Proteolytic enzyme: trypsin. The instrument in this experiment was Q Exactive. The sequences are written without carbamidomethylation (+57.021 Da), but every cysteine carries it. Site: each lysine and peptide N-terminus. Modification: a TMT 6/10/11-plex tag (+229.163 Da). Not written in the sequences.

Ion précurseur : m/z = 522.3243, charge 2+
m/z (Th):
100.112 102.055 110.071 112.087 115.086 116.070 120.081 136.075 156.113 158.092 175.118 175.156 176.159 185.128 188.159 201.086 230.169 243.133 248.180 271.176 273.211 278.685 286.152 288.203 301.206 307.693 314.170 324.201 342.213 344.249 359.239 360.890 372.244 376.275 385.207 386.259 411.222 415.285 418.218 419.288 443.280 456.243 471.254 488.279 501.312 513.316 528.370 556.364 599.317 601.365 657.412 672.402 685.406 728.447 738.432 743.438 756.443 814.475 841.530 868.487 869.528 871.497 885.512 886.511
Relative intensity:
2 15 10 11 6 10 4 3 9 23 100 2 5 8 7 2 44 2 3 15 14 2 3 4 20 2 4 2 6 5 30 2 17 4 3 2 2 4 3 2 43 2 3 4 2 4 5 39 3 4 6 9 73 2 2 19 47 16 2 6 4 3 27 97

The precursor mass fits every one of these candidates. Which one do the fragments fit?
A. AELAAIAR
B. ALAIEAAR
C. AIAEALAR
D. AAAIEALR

Answer: D

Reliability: secure, 99%
Matched peaks:
- imm E, 102.055
- imm R-NH3, 112.087
- y1-NH3, 158.092
- y1, 175.118
- internal AI, 185.128
- internal EA, 201.086
- whole tag, 230.169
- internal IE, 243.133
- y2-NH3, 271.176
- a1, 273.211
- y2, 288.203
- b1, 301.206
- internal AIE, 314.170
- y3-NH3, 342.213
- a2, 344.249
- y3, 359.239
- b2, 372.244
- internal AAIE, 385.207
- a3, 415.285
- b3, 443.280
- y4-NH3, 471.254
- y4, 488.279
- precursor-H2O^2+, 513.316
- a4, 528.370
- b4, 556.364
- y5, 601.365
- a5, 657.412
- y6, 672.402
- b5, 685.406
- a6, 728.447
- b6-H2O, 738.432
- y7, 743.438
- b6, 756.443
- a7, 841.530
- b7, 869.528